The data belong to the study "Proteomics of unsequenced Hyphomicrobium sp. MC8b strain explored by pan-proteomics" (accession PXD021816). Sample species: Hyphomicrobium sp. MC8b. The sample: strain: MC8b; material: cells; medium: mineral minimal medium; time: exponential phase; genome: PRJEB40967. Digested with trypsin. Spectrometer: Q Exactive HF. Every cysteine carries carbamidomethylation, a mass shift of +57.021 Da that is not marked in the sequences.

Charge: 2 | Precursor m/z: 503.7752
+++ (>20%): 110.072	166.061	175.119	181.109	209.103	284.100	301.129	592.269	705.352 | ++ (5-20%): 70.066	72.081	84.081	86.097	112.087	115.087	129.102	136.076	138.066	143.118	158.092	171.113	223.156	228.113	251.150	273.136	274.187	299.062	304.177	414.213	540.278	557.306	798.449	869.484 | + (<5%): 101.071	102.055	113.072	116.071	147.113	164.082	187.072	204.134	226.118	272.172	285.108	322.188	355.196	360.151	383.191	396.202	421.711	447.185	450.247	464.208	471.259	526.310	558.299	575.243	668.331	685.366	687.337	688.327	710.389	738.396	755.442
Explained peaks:
70.07: immonium P
72.08: immonium V
86.10: immonium L/I
101.07: immonium Q
102.06: immonium E
110.07: immonium H
112.09: immonium R-17
158.09: y1-17
175.12: y1
181.11: a2
187.07: GE internal
209.10: b2
226.12: QP internal
274.19: y2
304.18: b3-18
322.19: b3
383.19: PGEV internal
450.25: b4
540.28: y5-17
557.31: y5
668.33: y6-17
685.37: y6
798.45: y7
869.48: y8
Leading candidate: HALQPGEVR (confidence 0.99)
Chemical formula: C43H71N15O13
Calculated mass: 1005.5356 Da
Explained intensity: 51%
Bond coverage: 6 of 8
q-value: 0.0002
Observed mass: 1005.536 Da
Order not fixed by the main ion series: P5-E7